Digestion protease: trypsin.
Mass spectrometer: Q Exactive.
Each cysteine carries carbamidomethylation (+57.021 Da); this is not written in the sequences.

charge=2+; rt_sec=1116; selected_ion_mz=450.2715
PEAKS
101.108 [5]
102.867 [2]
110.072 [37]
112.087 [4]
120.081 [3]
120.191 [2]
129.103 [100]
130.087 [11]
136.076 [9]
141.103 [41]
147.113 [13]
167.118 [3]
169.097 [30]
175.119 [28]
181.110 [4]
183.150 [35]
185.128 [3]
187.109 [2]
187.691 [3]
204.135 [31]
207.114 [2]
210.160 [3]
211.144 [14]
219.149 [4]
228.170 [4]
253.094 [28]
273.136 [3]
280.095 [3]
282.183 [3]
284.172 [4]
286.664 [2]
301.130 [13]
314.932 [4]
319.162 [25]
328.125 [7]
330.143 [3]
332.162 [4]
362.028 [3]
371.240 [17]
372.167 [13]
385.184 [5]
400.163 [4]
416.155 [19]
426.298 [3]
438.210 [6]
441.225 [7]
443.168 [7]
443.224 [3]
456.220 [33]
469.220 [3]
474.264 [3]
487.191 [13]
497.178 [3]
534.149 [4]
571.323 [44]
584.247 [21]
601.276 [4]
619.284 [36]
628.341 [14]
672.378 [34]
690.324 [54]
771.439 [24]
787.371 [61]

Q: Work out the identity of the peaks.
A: y_5+ (571.323), y_6+ (672.378), y_1+ (175.119), y_7+ (771.439), b_2-NH3+ (211.144), a_1+ (101.108), b_2+ (228.170), imm(R-NH3) (112.087), y_4+ (474.264), b_2-H2O+ (210.160)

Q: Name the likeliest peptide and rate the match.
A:
1. KVTPLADR: 0.99
Probably co-isolated: LPAYHDGK, charge 2, m/z 450.73; its peaks: y_1+ (147.113), y_2+ (204.135), b_3+ (282.183), y_3+ (319.162), y_4+ (456.220), y_5+ (619.284), y_6+ (690.324), y_7+ (787.371)